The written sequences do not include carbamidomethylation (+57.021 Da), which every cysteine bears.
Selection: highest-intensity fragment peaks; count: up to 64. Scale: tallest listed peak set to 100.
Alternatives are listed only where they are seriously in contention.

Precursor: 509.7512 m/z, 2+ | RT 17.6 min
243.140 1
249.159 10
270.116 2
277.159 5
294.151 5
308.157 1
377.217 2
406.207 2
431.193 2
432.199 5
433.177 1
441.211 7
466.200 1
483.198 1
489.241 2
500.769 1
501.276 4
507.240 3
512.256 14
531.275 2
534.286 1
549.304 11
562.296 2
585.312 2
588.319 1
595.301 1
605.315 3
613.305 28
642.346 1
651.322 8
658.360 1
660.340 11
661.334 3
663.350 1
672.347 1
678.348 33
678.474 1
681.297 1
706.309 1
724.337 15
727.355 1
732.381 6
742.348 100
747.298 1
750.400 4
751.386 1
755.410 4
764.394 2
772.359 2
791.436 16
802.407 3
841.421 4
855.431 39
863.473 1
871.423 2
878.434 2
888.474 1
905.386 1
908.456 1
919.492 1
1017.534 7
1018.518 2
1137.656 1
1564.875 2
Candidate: YLETAFM[Oxidation]K, probability 99%
Formula: C47H71N9O14S
Monoisotopic mass: 1017.4841 Da
Error: +3.7 ppm
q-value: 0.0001
Protein: Glycerol-3-phosphate dehydrogenase (AM587_10005591, W2GX94)
Peak labels: 742.348: y6, 855.431: y7, 678.348: y6-CH4SO, 613.305: y5, 791.436: y7-CH4SO, 724.337: y6-H2O, 512.256: y4, 549.304: y5-CH4SO, 249.159: a2, 441.211: y3, 294.151: y2, 277.159: b2, 507.240: b4, 377.217: y3-CH4SO, 489.241: b4-H2O, 595.301: y5-H2O

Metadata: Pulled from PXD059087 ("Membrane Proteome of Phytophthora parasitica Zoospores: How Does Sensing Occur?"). Taxonomy: Phytophthora nicotianae. Sample conditions: material: zoospore flagella membrane fraction; time: zoospore stage; medium: V8 liquid medium, then 2% water agar for 7 days, zoospores released in water; extract: membrane-enriched (Mem-PER), SDS-PAGE gel band in-gel tryptic digest. The proteins underwent trypsin digestion. Instrument used: timsTOF Pro.